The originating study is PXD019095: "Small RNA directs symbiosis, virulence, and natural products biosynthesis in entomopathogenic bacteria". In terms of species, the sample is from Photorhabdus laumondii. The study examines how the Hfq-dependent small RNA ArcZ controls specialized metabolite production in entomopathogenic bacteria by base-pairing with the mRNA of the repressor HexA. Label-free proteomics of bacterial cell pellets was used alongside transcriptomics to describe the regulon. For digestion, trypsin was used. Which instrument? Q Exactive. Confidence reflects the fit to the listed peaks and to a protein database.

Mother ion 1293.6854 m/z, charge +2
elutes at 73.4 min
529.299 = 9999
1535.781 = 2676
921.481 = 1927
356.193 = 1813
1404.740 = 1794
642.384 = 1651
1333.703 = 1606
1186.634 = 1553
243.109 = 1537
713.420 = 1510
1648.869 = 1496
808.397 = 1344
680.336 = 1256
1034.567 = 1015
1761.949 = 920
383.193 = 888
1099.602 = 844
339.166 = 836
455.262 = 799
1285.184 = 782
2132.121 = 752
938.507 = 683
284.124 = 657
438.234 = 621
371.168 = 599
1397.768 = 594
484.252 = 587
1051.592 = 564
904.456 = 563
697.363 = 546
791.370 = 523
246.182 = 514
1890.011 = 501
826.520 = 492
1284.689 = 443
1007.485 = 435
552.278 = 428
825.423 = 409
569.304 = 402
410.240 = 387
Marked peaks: 243.109: b2, 246.182: y2, 284.124: internal-PGE, 339.166: b3-17, 356.193: b3, 371.168: internal-NQQ, 383.193: internal-PGEV, 438.234: b4-17, 455.262: b4, 484.252: internal-NQQL, 529.299: y5, 552.278: b5-17, 569.304: b5, 642.384: y6, 680.336: b6-17, 697.363: b6, 713.420: y7, 808.397: b7-17, 825.423: b7, 921.481: b8-17, 938.507: b8, 1034.567: b9-17, 1051.592: b9, 1099.602: y11, 1186.634: y12, 1284.689: parent-18(2+), 1285.184: parent-17(2+), 1333.703: y13, 1404.740: y14, 1535.781: y15, 1648.869: y16, 1761.949: y17, 1890.011: y18, 2132.121: y20
Top hit: QNLVNQQLIMAFSGSEIALPGEVK - 99%
PTMs: none; Elemental formula: C114H188N30O36S; Monoisotopic mass: 2585.3523 Da; Explained intensity: 94%; Bond coverage: 16 of 23; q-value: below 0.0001; Protein match: Periplasmic chaperone PpiD (ppiD, A0A6L9JNT7); Location: 158-181; Protein's organism: Photorhabdus laumondii; Precursor neutral mass: 2585.356 Da